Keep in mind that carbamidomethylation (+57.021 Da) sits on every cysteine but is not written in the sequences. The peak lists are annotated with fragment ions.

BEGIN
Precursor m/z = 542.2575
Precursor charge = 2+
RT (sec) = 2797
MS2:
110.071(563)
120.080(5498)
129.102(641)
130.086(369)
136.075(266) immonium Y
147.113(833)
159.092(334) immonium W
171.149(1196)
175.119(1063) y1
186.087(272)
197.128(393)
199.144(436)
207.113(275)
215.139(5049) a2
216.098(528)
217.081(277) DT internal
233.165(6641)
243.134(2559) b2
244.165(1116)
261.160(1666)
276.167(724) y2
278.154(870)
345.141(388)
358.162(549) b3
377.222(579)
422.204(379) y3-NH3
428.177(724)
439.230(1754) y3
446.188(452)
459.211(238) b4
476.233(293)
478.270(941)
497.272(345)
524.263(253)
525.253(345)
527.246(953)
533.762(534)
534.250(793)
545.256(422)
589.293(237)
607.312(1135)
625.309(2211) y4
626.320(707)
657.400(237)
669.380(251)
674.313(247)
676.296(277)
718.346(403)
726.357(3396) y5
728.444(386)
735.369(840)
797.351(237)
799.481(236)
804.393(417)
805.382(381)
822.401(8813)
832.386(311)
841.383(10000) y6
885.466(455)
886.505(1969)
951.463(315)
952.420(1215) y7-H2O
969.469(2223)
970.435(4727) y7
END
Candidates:
1. LEDTWYTR - confident, 99%
Modified residues: none
Elemental formula: C49H70N12O16
Error: -2.6 ppm
Bond coverage: 7 of 7
From protein: Anoctamin-10 (ANO10, Q9NW15)
Residues: 182-189
Protein's organism: Homo sapiens
Residues the ladder does not order: none
Likely also present: LFSQETVMK, charge 2, m/z 541.78; its peaks: 147.11 y1, 261.16 b2, 278.15 y2, 377.22 y3, 478.27 y4, 607.31 y5, 735.37 y6, 822.40 y7, 969.47 y8

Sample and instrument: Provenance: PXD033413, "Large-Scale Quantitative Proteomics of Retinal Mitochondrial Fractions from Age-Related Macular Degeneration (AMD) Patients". The origin of the sample is Homo sapiens. Experimental condition: material: retinal pigment epithelium, organelle-enriched fraction; clinical group: no AMD (Minnesota Grading System stage 1). Digestion of the proteins employed trypsin. MS/MS acquired on Orbitrap Fusion Lumos.